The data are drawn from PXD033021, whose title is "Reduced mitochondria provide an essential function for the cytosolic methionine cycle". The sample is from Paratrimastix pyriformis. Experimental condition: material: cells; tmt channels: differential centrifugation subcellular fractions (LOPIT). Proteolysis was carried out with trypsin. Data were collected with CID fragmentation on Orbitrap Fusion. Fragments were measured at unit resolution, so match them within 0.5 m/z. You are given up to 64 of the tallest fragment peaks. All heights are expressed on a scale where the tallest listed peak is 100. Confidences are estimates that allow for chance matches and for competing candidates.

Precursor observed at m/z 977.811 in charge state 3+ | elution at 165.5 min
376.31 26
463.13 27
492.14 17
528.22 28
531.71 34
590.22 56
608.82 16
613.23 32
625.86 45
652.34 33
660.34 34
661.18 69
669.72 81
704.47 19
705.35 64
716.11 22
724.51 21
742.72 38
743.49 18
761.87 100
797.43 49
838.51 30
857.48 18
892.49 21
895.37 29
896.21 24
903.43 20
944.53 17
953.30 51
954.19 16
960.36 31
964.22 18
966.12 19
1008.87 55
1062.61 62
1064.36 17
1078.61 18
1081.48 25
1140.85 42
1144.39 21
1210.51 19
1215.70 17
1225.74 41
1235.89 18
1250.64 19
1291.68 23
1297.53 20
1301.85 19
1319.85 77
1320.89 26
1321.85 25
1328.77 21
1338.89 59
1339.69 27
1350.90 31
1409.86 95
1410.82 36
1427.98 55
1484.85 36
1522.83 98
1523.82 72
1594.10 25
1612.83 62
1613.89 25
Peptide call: [TMT6plex]-AFLDSQ[Deamidated]LGYLAPQSEWNEC[Carbamidomethyl]LFGR
Confidence: 0.90
Modified residues: a TMT 6/10/11-plex tag on the N-terminus, deamidation on Q6 and carbamidomethylation on C19
Chemical formula: C130[13C]4H196N31[15N]O40S
Theoretical neutral mass: 2930.4112 Da
Cleavages seen: 13 of 22
Species: Paratrimastix pyriformis
Neutral mass: 2930.411 Da
Residues whose order the peaks leave open: A1-Q6, P12-Q13, N17-E18, L20-F21, G22-R23
Explained peaks:
376.31 26 unknown
463.13 27 unknown
492.14 17 y4
528.22 28 unknown
531.71 34 unknown
590.22 56 unknown
608.82 16 unknown
613.23 32 unknown
625.86 45 unknown
652.34 33 y5
660.34 34 unknown
661.18 69 unknown
669.72 81 unknown
704.47 19 y11-18^2+
705.35 64 b11^2+
716.11 22 unknown
724.51 21 unknown
742.72 38 unknown
743.49 18 unknown
761.87 100 y12^2+
797.43 49 y13^2+
838.51 30 unknown
857.48 18 unknown
892.49 21 b6
895.37 29 y7
896.21 24 unknown
903.43 20 unknown
944.53 17 unknown
953.30 51 unknown
954.19 16 unknown
960.36 31 unknown
964.22 18 y16^2+
966.12 19 unknown
1008.87 55 unknown
1062.61 62 b8
1064.36 17 unknown
1078.61 18 unknown
1081.48 25 y8
1140.85 42 b18^2+
1144.39 21 unknown
1210.51 19 y9
1215.70 17 unknown
1225.74 41 b9
1235.89 18 unknown
1250.64 19 unknown
1291.68 23 unknown
1297.53 20 y10
1301.85 19 unknown
1319.85 77 unknown
1320.89 26 unknown
1321.85 25 unknown
1328.77 21 unknown
1338.89 59 b10
1339.69 27 b10 iso1
1350.90 31 b21^2+
1409.86 95 b11
1410.82 36 b11 iso1
1427.98 55 unknown
1484.85 36 unknown
1522.83 98 y12
1523.82 72 y12 iso1
1594.10 25 unknown
1612.83 62 unknown
1613.89 25 unknown